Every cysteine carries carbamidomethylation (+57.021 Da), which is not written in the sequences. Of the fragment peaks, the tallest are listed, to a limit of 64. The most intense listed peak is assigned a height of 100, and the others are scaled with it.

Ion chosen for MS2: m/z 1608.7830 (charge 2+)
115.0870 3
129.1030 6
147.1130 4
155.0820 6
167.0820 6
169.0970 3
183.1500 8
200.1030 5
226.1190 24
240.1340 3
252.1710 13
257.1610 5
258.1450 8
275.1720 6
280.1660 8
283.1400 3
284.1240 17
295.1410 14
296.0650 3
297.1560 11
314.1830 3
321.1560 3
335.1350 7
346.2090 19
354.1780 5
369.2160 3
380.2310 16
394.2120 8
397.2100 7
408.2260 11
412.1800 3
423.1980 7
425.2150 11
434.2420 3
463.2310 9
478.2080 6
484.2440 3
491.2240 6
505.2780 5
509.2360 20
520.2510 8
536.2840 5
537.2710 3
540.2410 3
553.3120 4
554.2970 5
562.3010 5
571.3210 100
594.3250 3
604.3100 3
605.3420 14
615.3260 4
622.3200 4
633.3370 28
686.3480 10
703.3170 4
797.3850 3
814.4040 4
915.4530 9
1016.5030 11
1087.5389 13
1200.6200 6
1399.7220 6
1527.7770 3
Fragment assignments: 129.1030 y1-H2O; 147.1130 y1; 155.0820 int PG; 169.0970 int AP; 200.1030 int QA; 226.1190 int PQ; 240.1340 int APA; 257.1610 y2-H2O; 258.1450 y2-NH3; 275.1720 y2; 284.1240 int PAD; 295.1410 b4-H3PO4; 296.0650 b3; 297.1560 int PQA; 346.2090 y3; 394.2120 int PGAPA; 397.2100 int PADL; 408.2260 b5-H3PO4; 412.1800 int DPQA; 425.2150 int PQAQ; 484.2440 int PADLS; 505.2780 b6-H3PO4; 509.2360 int PGAPAD; 554.2970 y5-NH3; 562.3010 b7-H3PO4; 571.3210 y5; 633.3370 b8-H3PO4; 686.3480 y6; 797.3850 y7-NH3; 814.4040 y7; 915.4530 y8; 1016.5030 y9; 1087.5389 y10; 1200.6200 y11; 1399.7220 y13; 1527.7770 y14
First choice: GAS(+79.97)PIPGAPADLSAGSFLQAQLATTQDPQAQK
Reliability: 90%
Other possibilities: nothing close
Mods: phosphorylation on S3 | Elemental formula: C136H219N38O50P | Theoretical neutral mass: 3215.5500 Da | Mass error: +0.5 ppm | Explained intensity: 71% | Cleavages seen: 13 of 31 | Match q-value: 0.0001 | Source protein: Polyadenylate-binding protein, cytoplasmic and nuclear (pabp-1, Q7S6N6) | Protein positions: 643-674 | Taxon: Neurospora crassa | Measured neutral mass: 3215.551 Da

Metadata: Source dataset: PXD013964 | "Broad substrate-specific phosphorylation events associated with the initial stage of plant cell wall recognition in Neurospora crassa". The origin of the sample is Neurospora crassa. Protease for the digest: trypsin. Analysis was carried out on Q Exactive.